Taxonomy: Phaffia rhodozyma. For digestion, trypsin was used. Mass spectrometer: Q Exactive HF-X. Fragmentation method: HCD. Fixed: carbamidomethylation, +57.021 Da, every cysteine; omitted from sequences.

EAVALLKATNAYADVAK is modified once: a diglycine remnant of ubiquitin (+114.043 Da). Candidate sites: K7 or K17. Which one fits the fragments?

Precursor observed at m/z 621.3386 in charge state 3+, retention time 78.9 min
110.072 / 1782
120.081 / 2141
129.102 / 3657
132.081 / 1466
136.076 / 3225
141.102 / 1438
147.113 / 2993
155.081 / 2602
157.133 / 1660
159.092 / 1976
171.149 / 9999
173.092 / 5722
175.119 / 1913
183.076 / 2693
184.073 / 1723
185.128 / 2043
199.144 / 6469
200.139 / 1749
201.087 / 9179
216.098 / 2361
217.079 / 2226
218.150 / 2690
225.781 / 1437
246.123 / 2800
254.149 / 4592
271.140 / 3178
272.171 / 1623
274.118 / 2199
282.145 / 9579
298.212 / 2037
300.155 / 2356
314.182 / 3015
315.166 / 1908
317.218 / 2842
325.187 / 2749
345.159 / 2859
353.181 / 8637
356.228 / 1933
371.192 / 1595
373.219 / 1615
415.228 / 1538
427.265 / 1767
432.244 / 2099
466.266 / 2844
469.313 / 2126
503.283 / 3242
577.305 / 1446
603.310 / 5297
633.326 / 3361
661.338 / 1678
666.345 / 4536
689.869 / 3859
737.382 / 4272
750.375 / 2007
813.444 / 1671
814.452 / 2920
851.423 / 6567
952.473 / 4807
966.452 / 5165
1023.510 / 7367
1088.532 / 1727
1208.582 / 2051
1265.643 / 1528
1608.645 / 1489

The observation of y6 at 666.345, y9 at 952.473 and y10 at 1023.510 is consistent with K7 and inconsistent with K17. The modification sits at K7, so the peptide is EAVALLK[+114.0429]ATNAYADVAK.

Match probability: 0.99
Interpreted peaks: y1 +K 147.11 | y2 +A 218.15 | y3 +V 317.22 | y4 +D 432.24 | y5 +A 503.28 | y6 +Y 666.35 | y7 +A 737.38 | y8 +N 851.42 | y9 +T 952.47 | y10 +A 1023.51 | y11 +K[+114.0429] 1265.64 | y11++ 633.33 | y12++ +L 689.87 | b2 +EA 201.09 | b3 +V 300.16 | b4 +A 371.19 | y1-H2O 129.10 | y2-H2O 200.14 | b2-H2O 183.08 | b3-H2O 282.15 | b4-H2O 353.18 | b5-H2O 466.27 | a2 173.09 | internal AL-CO 157.13 | internal AL 185.13 | internal TN 216.10 | internal ALL 298.21 | internal K[+114.0429]A 314.18 | internal LK[+114.0429] 356.23 | internal K[+114.0429]AT 415.23 | internal LK[+114.0429]A 427.27 | internal LLK[+114.0429] 469.31 | immonium Y 136.08